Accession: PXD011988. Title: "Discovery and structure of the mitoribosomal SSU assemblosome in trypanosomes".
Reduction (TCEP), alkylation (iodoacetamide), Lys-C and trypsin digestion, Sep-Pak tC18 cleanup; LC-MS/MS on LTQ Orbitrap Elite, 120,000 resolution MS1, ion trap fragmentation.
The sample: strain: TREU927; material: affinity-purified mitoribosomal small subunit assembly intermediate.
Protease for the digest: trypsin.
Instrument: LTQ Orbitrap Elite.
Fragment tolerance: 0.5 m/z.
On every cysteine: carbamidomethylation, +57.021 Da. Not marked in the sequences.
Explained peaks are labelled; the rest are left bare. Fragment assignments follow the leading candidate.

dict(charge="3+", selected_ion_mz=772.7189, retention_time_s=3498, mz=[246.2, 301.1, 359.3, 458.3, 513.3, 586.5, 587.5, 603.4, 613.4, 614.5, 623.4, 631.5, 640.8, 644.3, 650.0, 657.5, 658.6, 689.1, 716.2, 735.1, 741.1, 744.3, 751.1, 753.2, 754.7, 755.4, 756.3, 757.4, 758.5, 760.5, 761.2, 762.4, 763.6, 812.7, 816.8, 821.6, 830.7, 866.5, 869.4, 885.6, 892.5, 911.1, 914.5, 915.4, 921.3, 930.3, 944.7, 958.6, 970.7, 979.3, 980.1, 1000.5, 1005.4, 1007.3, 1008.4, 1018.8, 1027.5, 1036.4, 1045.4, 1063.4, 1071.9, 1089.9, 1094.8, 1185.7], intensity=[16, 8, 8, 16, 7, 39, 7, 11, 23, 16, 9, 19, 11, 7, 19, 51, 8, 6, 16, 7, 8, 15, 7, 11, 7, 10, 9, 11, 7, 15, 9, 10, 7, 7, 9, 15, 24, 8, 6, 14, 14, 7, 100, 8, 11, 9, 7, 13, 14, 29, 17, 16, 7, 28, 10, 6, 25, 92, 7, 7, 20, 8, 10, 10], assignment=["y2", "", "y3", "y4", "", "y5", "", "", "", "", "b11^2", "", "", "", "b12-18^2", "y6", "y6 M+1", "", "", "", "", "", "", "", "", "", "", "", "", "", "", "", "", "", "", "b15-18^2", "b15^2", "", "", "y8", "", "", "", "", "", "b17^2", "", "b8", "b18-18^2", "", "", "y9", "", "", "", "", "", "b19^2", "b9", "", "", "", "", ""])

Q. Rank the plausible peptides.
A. TENFLTHDSVTADDIAQVIAR (confident, 99%)

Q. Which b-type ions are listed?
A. b8, b9, b11, b15, b17 and b19.

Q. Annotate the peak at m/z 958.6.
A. You are looking at b8 at m/z 958.6, which corresponds to the first 8 residues (TENFLTHD), charge 1+.

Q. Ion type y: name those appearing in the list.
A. y2, y3, y4, y5, y6, y8 and y9.